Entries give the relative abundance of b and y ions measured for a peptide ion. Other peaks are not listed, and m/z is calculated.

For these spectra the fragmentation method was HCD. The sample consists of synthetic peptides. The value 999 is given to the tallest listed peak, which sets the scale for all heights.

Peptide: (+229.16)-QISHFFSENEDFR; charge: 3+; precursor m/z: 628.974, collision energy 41
120.081	839	imm F
175.119	350	y1
322.187	879	y2
348.206	250	b4(2+)
358.229	579	b1
421.740	70	b5(2+)
437.214	70	y3
471.313	500	b2
495.274	10	b6(2+)
558.345	999	b3
566.257	20	y4
680.300	90	y5
695.404	200	b4
809.342	40	y6
896.374	210	y7
1043.443	150	y8
1190.511	80	y9

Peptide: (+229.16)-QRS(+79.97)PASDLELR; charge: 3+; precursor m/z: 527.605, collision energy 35
175.119	360	y1
257.669	300	b2(2+)
288.203	849	y2
341.168	999	b3(2+)
358.229	70	b1
389.694	10	b4(2+)
402.217	10	y7(2+)
417.246	50	y3
425.213	100	b5(2+)
450.743	80	y8(2+)
514.330	20	b2
526.242	260	b7(2+)
530.330	410	y4
582.784	90	b8(2+)
645.357	130	y5
647.306	250	b9(2+)
703.848	30	b10(2+)
732.389	290	y6
803.426	80	y7
900.479	779	y8

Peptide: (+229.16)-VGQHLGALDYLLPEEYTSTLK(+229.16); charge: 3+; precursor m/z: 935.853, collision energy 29
326.192	46	b4(2+)
376.276	232	y1
382.734	46	b5(2+)
411.245	70	b6(2+)
446.764	163	b7(2+)
489.360	116	y2
503.306	93	b8(2+)
514.319	23	b3
560.819	906	b9(2+)
590.407	116	y3
642.351	859	b10(2+)
648.848	163	y9(2+)
651.378	70	b4
677.440	186	y4
698.893	651	b11(2+)
705.390	46	y10(2+)
755.435	186	b12(2+)
764.462	70	b5
778.487	232	y5
821.483	23	b6
892.520	70	b7
933.004	23	b15(2+)
941.551	163	y6
1005.604	46	b8
1070.593	116	y7
1120.631	93	b9
1199.636	70	y8
1283.695	93	b10
1296.688	999	y9
1396.779	163	b11
1409.773	116	y10
1509.863	256	b12

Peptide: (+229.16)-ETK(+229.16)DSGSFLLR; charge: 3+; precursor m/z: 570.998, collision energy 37
175.119	589	y1
288.203	30	y2
359.213	110	b1
401.287	20	y3
409.263	40	b3(2+)
460.260	40	b2
466.776	490	b4(2+)
510.292	50	b5(2+)
538.803	90	b6(2+)
548.355	30	y4
582.319	639	b7(2+)
626.367	60	y9(2+)
635.388	30	y5
655.853	989	b8(2+)
676.890	260	y10(2+)
692.409	80	y6
712.395	559	b9(2+)
768.937	330	b10(2+)
779.441	999	y7
894.468	100	y8
1163.631	20	b7
1310.699	20	b8
1352.774	20	y10

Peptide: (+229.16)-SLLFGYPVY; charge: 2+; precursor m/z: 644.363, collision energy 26
182.081	40	y1
281.150	20	y2
378.202	310	y3
430.286	20	b2
541.266	10	y4
543.370	50	b3
690.439	60	b4
747.460	410	b5
910.524	999	b6
1106.645	60	b8

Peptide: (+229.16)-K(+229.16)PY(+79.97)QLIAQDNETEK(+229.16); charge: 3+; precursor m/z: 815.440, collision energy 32
294.218	380	b1(2+)
376.276	250	y1
464.259	30	b3(2+)
505.318	190	y2
528.288	210	b4(2+)
546.772	30	y7(2+)
584.830	779	b5(2+)
587.428	440	b1
606.366	370	y3
638.833	10	y9(2+)
641.372	999	b6(2+)
676.891	569	b7(2+)
735.409	140	y4
740.920	250	b8(2+)
798.434	350	b9(2+)
849.452	270	y5
855.455	100	b10(2+)
919.976	120	b11(2+)
929.445	60	y13(2+)
964.478	300	y6
1035.021	30	b13(2+)
1055.569	20	b4
1092.537	210	y7
1163.574	340	y8
1168.653	50	b5
1276.658	70	y9
1281.737	60	b6
1352.774	40	b7
1389.742	30	y10
1595.860	10	b9
1857.883	40	y13

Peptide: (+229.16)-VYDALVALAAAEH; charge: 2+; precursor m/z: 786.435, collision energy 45
156.077	999	y1
285.119	70	y2
329.239	230	b1
356.156	40	y3
427.194	20	y4
492.302	60	b2
607.329	529	b3
678.366	509	b4
791.450	480	b5
890.518	120	b6
961.556	90	b7

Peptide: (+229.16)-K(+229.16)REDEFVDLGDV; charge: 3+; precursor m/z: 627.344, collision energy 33
118.086	190	y1
233.113	190	y2
290.135	40	y3
403.219	20	y4
436.790	10	b3(2+)
494.303	200	b4(2+)
558.824	80	b5(2+)
632.359	130	b6(2+)
681.893	130	b7(2+)
739.406	999	b8(2+)
795.948	120	b9(2+)
824.459	210	b10(2+)
881.972	350	b11(2+)

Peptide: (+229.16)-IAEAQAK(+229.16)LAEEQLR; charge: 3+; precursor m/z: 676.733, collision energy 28
175.119	500	y1
343.254	500	b1
585.866	999	b7(2+)
642.408	500	b8(2+)
742.448	999	b10(2+)
743.433	500	y11(2+)
843.473	500	y13(2+)

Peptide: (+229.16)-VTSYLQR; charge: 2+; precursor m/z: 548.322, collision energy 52
175.119	999	y1
303.178	110	y2
329.239	569	b1
416.262	60	y3
430.286	529	b2
517.318	899	b3
579.325	40	y4
666.357	40	y5
680.382	140	b4
767.405	60	y6

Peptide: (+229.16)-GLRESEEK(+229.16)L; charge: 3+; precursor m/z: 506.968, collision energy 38
132.102	340	y1
278.692	380	b3(2+)
287.192	170	b1
343.213	170	b4(2+)
400.276	340	b2
489.360	999	y2
515.772	569	b7(2+)
618.402	869	y3
747.445	270	y4
834.477	250	y5
963.520	140	y6
1030.537	130	b7

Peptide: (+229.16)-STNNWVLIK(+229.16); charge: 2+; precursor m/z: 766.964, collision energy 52
317.202	999	b1
376.276	749	y1
418.250	500	b2
489.360	250	y2
532.293	739	b3
602.444	110	y3
646.336	979	b4
701.512	30	y4
832.415	170	b5
931.484	30	b6

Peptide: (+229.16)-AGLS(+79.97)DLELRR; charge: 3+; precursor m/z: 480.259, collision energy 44
166.114	20	y2(2+)
175.119	989	y1
222.656	609	y3(2+)
287.177	50	y4(2+)
301.207	230	b1
331.220	40	y2
343.719	999	y5(2+)
358.229	470	b2
401.233	30	y6(2+)
444.304	100	y3
471.313	160	b3
573.347	60	y4
686.431	30	y5